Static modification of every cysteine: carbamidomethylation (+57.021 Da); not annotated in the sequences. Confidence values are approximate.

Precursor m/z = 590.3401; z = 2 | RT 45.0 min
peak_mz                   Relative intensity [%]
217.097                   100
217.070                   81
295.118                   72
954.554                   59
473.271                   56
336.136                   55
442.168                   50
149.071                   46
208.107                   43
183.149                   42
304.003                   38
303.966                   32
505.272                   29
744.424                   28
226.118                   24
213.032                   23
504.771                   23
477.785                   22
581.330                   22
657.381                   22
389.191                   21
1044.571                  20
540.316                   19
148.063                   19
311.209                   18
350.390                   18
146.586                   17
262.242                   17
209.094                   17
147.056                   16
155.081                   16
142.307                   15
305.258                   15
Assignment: QPPLSAIPTQK (confidence 90%)
Calculated monoisotopic mass: 1178.6659 Da
Precursor mass error: -0.2 ppm
Share of listed intensity explained: 29%
Cleavages seen: 4 of 10
Protein match: Uncharacterized protein isoform X1 (epn1b, A0AC58HZ89)
Residues: 488-498
Order not shown by the fragments: Q1-P2, P3-L4, A6-I7, P8-K11
Annotation: {"y4": 473.271, "y6": 657.381, "y7": 744.424, "y9": 954.554, "y9++": 477.785, "b2": 226.118, "b2-H2O": 208.107, "b2-NH3": 209.094, "b5-H2O": 505.272, "precursor-H2O++": 581.330}

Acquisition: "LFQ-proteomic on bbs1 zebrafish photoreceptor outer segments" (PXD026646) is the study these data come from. Sample organism: Danio rerio. Sample details: material: photoreceptor outer segments (retina); genotype: wild type sibling; time: adult, 5 months; extract: sucrose gradient enriched outer segments. Protein cleavage by trypsin. Fragmentation by HCD; spectra measured on Q Exactive HF.